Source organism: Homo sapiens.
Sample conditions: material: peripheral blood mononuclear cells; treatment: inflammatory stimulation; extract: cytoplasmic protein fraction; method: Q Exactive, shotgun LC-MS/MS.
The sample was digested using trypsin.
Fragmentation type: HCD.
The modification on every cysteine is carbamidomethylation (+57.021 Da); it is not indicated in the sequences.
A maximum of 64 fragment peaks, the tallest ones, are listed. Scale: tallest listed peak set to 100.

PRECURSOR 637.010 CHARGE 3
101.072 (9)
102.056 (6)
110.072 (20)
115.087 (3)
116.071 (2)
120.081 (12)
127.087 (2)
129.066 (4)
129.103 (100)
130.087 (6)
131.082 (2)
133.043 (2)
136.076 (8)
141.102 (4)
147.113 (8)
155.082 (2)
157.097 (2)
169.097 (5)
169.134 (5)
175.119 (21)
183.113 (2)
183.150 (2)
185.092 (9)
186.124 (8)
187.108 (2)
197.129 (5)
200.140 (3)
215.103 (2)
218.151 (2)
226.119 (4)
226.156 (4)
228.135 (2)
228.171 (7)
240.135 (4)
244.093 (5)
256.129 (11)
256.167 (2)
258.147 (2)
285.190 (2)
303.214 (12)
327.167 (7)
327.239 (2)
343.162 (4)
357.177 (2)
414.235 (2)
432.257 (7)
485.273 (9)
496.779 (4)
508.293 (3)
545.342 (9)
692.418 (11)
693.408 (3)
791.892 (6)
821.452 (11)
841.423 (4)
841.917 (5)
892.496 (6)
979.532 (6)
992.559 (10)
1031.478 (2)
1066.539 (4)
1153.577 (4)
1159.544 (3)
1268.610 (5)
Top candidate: VKVGKEDSSSAEFLEKR
Certainty: 90%
PTMs: none
Formula: C82H137N23O29
Monoisotopic mass: 1907.9953 Da
Bond coverage: 13 of 16
Protein match: Sorting nexin-1 (SNX1, Q13596)
Position in protein: 222-238
Observed mass: 1908.008 Da
Fragment assignments: {"y1": 175.119, "F immonium": 120.081, "y2": 303.214, "y5": 692.418, "y6": 821.452, "y4": 545.342, "y3": 432.257, "b2": 228.171, "y8": 979.532, "y14 2+": 791.892, "E immonium": 102.056, "y7": 892.496, "y11": 1268.610, "y15 2+ isotope": 841.917, "y10": 1153.577, "y15 2+": 841.423, "y9": 1066.539, "internal-VGKE": 414.235, "internal-KVG": 285.190, "b3": 327.239}